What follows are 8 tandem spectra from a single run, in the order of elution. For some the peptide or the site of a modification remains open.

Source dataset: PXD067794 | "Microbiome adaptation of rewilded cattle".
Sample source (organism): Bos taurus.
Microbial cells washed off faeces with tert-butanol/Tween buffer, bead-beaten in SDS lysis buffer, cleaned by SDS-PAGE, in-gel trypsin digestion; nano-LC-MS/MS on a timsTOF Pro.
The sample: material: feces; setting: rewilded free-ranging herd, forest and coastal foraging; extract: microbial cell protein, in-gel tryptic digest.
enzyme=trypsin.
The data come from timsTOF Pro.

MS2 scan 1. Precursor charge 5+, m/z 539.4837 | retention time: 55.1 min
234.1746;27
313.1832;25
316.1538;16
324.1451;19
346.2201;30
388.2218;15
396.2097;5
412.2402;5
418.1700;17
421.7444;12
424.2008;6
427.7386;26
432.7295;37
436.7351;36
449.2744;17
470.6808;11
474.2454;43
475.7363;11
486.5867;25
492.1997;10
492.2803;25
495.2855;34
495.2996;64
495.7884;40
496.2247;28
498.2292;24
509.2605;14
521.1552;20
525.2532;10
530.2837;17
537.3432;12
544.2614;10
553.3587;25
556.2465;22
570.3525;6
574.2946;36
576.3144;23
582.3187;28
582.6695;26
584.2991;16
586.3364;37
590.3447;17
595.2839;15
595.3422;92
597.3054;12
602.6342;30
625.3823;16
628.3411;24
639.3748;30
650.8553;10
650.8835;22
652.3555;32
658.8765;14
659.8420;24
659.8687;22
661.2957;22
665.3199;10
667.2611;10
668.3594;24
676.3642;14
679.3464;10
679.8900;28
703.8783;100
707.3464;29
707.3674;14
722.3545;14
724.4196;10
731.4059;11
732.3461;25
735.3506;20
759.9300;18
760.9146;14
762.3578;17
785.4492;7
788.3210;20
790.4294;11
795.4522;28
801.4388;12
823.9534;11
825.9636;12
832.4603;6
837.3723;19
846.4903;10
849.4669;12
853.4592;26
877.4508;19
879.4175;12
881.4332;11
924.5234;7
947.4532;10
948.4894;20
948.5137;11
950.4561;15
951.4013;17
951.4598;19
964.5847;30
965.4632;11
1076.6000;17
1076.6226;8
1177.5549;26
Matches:
- (cam)-AVEHLDDLPGALSELSDLHAHKLR	very low
- AVEH(cam)LDDLPGALSELSDLHAHKLR	very low
The doubt is over which residue is modified.
What each peak is (best match):
ion	m/z
y(4)	553.3587
y(8)^2	495.2855
y(9) +S	1076.6000
y(10)^2 +L	595.3422
y(11)^2 +E	659.8687
y(13)^2 +LS	759.9300
y(14)^2 +A	795.4522
y(15)^2 +G	823.9534
b(6)	722.3545
b(7) +D	837.3723
b(8) +L	950.4561
b(8)^2	475.7363
y(9)-NH3^2	530.2837
y(10)-H2O^2	586.3364
y(11)-H2O^2	650.8553
b(13)-H2O^2	679.3464
y(8)^2+i	495.7884

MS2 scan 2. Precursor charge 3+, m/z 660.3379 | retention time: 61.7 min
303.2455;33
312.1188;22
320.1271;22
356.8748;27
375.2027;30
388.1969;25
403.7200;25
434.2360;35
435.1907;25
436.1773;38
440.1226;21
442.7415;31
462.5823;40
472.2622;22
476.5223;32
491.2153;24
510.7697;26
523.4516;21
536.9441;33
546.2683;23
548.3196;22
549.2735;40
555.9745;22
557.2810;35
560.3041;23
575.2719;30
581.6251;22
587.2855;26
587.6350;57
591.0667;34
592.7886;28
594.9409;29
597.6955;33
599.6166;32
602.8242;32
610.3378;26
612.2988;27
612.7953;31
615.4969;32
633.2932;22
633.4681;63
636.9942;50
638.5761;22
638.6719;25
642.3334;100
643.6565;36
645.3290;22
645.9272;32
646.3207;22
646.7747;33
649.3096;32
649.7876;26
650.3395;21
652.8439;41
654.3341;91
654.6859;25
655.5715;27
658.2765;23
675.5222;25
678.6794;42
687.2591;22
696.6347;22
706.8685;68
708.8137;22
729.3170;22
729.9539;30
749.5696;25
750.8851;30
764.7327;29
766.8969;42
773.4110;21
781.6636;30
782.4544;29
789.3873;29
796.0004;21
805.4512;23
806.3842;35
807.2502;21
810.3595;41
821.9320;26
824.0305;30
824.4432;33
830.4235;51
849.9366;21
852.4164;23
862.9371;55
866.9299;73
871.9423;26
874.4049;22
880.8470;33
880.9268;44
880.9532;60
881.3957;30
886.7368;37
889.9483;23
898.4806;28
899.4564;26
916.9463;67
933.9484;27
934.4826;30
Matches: none found

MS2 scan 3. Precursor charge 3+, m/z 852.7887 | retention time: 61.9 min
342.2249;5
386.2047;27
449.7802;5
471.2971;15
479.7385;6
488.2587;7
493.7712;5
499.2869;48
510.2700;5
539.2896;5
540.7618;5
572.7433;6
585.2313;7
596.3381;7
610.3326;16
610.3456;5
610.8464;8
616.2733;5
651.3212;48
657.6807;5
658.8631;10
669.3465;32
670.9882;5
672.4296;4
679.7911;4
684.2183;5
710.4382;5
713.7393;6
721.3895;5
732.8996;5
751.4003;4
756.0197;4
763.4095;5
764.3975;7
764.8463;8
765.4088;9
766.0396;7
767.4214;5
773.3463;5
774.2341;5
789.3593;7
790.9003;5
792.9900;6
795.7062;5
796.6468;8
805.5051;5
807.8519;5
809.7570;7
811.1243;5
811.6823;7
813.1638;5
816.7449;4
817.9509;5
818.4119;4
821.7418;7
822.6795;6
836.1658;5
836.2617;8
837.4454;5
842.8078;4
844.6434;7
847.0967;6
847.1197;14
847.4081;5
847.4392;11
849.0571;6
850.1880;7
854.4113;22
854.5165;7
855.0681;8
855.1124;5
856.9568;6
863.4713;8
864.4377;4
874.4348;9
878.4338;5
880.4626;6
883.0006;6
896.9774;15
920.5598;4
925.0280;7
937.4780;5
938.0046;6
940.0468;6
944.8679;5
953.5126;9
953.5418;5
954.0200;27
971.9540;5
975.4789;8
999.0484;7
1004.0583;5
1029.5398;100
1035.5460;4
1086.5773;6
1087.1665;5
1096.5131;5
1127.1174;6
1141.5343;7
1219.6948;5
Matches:
- LSGQLPSPS(fo)KPVPFTEVLYNAQR	low
- LSGQLPS(fo)PSKPVPFTEVLYNAQR	very low
The doubt is over which residue is modified.
Protein's organism: Bos taurus
What each peak is (best match):
ion	m/z
y(4)	488.2587
y(5) +Y	651.3212
y(6) +L	764.3975
y(7) +V	863.4713
y(11)^2	669.3465
y(13)^2 +PV	767.4214
y(16)^2 +PS(fo)K	937.4780
y(18)^2 +PS	1029.5398
b(4)	386.2047
b(5) +L	499.2869
b(6) +P	596.3381
b(12)^2	610.3326
b(13)^2 +P	658.8631
b(16)^2 +FTE	847.4392
b(17)^2 +V	896.9774
b(18)^2 +L	953.5126
y(8)-NH3	975.4789
y(15)-NH3^2	880.4626
b(8)-NH3	763.4095
b(9)-NH3	878.4338
precursor-NH3^3	847.1197

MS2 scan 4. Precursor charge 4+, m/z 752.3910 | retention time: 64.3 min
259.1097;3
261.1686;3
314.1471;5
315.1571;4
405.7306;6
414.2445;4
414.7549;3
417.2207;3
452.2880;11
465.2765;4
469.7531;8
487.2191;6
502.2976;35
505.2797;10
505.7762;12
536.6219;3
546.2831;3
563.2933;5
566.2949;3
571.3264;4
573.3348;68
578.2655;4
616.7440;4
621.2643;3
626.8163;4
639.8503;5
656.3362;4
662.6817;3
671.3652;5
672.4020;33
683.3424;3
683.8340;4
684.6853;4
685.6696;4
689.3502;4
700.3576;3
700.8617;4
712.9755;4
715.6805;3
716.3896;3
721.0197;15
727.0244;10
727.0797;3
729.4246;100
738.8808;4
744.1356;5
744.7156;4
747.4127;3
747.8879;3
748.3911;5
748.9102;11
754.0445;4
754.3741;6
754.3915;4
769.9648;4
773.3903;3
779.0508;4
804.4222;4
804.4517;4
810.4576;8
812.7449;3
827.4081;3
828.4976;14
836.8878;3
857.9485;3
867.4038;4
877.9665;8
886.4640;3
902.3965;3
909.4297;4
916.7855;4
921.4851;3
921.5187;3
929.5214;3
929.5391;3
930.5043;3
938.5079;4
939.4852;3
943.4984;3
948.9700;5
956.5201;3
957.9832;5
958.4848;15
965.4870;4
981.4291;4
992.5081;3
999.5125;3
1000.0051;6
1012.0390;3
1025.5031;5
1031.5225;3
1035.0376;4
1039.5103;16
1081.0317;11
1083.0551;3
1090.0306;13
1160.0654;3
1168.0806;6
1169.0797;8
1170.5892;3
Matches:
- IPLQPNFQADQFQGKW(ox)YTVGVAGNAIK	moderate
What each peak is:
ion	m/z
y(5)	502.2976
y(6) +A	573.3348
y(7) +V	672.4020
y(8) +G	729.4246
y(9) +V	828.4976
y(9)^2	414.7549
y(10) +T	929.5391
y(10)^2	465.2765
y(15)^2	804.4222
y(15)^3	536.6219
y(16)^2 +F	877.9665
y(18)^2 +DQ	999.5125
y(19)^2 +A	1035.0376
b(4)	452.2880
b(7) +PNF	810.4576
b(8) +Q	938.5079
b(16)^2	957.9832
b(17)^2 +Y	1039.5103
b(18)^2 +T	1090.0306
b(20)^2 +VG	1168.0806
b(8)-NH3	921.4851
b(9)-NH3	992.5081
b(16)-H2O^2	948.9700
b(18)-H2O^2	1081.0317
precursor-H2O^4	747.8879
internal-AGNA	314.1471

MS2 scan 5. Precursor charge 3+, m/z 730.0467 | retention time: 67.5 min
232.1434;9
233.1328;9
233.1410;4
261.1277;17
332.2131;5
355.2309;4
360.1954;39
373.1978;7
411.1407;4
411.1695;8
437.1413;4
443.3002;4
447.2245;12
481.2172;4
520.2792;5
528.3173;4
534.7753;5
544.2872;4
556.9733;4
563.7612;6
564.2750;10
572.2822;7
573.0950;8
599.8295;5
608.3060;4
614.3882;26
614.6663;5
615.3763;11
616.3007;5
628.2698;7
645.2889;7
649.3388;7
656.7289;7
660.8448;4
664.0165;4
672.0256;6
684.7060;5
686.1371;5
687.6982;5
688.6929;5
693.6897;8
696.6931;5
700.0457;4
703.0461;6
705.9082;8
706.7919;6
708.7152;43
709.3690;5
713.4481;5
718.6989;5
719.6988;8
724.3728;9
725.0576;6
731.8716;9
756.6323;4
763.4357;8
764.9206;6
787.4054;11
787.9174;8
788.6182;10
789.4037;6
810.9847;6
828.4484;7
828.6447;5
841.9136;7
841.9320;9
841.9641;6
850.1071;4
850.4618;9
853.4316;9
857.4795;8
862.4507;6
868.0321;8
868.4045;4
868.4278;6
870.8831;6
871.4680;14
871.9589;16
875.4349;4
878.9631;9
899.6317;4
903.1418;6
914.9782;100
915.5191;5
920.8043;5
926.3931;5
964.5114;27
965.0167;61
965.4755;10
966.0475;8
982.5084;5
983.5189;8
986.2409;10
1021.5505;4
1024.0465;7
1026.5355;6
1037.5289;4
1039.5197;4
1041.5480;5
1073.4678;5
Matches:
- M(ox)LVSSEDVLHSW(kyn)AVPSLGLK	very low
What each peak is:
ion	m/z
y(6)	614.3882
y(7) +V	713.4481
y(11)^2	599.8295
y(13)^2 +VL	705.9082
y(16)^2 +SED	871.4680
y(17)^2 +S	914.9782
y(18)^2 +V	964.5114
b(2) +M(ox)L	261.1277
b(3) +V	360.1954
b(4) +S	447.2245
b(10)^2	564.2750
y(16)-H2O^2	862.4507
b(6)-H2O	645.2889
a(2)	233.1328
precursor-CH4SO^3	708.7152
precursor-NH3^3	724.3728
y(18)^2+i	965.0167

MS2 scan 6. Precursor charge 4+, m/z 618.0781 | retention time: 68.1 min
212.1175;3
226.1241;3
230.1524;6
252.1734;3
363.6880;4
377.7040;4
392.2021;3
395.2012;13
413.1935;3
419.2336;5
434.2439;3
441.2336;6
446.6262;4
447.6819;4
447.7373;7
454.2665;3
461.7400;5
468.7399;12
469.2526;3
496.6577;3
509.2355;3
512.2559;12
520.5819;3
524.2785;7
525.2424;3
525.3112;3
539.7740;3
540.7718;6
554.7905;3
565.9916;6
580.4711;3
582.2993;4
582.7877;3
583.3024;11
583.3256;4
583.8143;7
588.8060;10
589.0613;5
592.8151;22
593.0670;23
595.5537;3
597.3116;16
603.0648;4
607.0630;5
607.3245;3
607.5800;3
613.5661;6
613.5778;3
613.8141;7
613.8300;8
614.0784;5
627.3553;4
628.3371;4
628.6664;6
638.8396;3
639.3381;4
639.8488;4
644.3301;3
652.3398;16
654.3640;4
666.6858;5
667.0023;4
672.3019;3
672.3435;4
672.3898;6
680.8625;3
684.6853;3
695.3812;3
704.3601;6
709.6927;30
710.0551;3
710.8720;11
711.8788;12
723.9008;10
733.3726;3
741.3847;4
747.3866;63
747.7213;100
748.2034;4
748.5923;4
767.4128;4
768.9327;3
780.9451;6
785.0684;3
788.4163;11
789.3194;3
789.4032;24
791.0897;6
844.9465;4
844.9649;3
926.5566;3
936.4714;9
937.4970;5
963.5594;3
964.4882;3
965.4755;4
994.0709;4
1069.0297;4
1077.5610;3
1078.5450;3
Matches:
- TKLEDH(cam)LEGIINIFHQYSVR	very low
- TKLED(cam)HLEGIINIFHQYSVR	very low
- TKLE(cam)DHLEGIINIFHQYSVR	very low
- (cam)-TKLEDHLEGIINIFHQYSVR	very low
The doubt is over which residue is modified.
What each peak is (best match):
ion	m/z
y(4)	524.2785
y(5) +Q	652.3398
y(6) +H	789.4032
y(6)^2	395.2012
y(7) +F	936.4714
y(7)^2	468.7399
y(9)^2 +NI	582.2993
y(10)^2 +I	638.8396
y(11)^2 +I	695.3812
y(12)^2 +G	723.9008
y(13)^2 +E	788.4163
y(14)^2 +L	844.9649
y(15)^3 +H(cam)	628.3371
y(16)^3 +D	666.6858
y(17)^3 +E	709.6927
y(18)^3 +L	747.3866
y(19)^4 +K	592.8151
b(2) +TK	230.1524
b(7)^2	447.7373
b(8)^2 +E	512.2559
b(9)^2 +G	540.7718
b(10)^2 +I	597.3116
b(12)^2 +IN	710.8720
b(13)^2 +I	767.4128
b(4)-H2O	454.2665
b(10)-NH3^2	588.8060
b(16)-H2O^2	964.4882
precursor-H2O^4	613.5778
precursor-NH3^4	613.8141
internal-FHQ	413.1935
y(19)^4+i	593.0670
precursor-H2O^4+i	613.8300
precursor-H2O^4+2i	614.0784
y(15)^3+i	628.6664
y(10)^2+i	639.3381
y(18)^3+i	747.7213

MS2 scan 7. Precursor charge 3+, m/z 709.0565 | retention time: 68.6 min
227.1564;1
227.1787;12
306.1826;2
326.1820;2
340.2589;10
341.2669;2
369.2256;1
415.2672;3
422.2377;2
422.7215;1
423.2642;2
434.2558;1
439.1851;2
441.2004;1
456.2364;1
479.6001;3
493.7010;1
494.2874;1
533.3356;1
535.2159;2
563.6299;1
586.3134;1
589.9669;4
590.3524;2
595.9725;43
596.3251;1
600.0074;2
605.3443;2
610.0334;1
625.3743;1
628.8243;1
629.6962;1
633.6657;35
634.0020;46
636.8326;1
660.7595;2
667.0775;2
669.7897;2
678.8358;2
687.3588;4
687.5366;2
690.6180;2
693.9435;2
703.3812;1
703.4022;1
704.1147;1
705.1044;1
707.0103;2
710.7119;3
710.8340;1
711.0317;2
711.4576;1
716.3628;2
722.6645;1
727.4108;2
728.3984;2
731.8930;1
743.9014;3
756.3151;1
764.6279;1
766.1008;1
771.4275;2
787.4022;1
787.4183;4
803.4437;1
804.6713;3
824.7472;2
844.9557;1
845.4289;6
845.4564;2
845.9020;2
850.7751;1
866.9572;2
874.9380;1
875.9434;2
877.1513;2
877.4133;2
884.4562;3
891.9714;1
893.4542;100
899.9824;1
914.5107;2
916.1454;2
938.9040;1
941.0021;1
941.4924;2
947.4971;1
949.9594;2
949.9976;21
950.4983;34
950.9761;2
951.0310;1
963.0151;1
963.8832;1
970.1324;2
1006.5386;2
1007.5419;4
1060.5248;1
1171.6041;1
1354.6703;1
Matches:
- LLLPDSLTTW(ox)EIHGVSLSK	moderate
What each peak is:
ion	m/z
y(4)	434.2558
y(5) +V	533.3356
y(6) +G	590.3524
y(7) +H	727.4108
y(10) +W(ox)EI	1171.6041
y(10)^2	586.3134
y(11)^2 +T	636.8326
y(12)^2 +T	687.3588
y(13)^2 +L	743.9014
y(14)^2 +S	787.4183
y(16)^2 +PD	893.4542
y(16)^3	595.9725
y(17)^2 +L	949.9976
y(17)^3	633.6657
y(18)^2 +L	1006.5386
b(2) +LL	227.1787
b(3) +L	340.2589
y(12)-NH3^2	678.8358
y(16)-H2O^2	884.4562
y(17)-H2O^2	941.0021
y(17)-NH3^2	941.4924
precursor-NH3^3	703.3812
y(17)^3+i	634.0020
y(17)^2+i	950.4983

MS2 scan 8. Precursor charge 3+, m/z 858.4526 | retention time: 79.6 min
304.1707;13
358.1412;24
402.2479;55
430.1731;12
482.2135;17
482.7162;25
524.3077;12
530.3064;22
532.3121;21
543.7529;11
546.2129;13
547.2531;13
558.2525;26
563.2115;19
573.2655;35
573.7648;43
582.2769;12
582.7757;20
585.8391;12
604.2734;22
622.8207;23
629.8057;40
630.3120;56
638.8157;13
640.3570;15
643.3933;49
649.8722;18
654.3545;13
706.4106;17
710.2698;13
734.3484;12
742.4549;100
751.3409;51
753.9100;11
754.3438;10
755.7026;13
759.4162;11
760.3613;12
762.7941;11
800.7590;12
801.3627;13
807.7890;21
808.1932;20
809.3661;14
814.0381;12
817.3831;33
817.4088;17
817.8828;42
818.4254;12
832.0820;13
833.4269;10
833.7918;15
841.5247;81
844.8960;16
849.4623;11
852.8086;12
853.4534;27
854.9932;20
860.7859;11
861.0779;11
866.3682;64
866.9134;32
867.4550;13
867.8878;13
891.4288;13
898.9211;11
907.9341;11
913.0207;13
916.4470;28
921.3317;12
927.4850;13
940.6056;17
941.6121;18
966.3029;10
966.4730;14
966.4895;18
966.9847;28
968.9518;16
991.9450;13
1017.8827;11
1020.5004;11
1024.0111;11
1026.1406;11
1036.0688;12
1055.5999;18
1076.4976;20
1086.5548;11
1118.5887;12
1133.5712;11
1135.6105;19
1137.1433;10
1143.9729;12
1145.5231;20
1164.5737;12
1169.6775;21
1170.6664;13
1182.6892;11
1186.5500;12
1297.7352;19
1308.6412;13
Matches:
- (cam)-VFENGFDPLSLQNDVVVLQLNR	moderate
What each peak is:
ion	m/z
y(3) +LNR	402.2479
y(4) +Q	530.3064
y(5) +L	643.3933
y(6) +V	742.4549
y(7) +V	841.5247
y(8) +V	940.6056
y(9) +D	1055.5999
y(10) +N	1169.6775
y(11) +Q	1297.7352
y(20)^2	1135.6105
b(2) +(cam)-VF	304.1707
b(4) +EN	547.2531
b(5) +G	604.2734
b(6) +F	751.3409
b(7) +D	866.3682
b(9) +PL	1076.4976
y(11)-H2O^2	640.3570
b(10)-H2O	1145.5231
y(8)+i	941.6121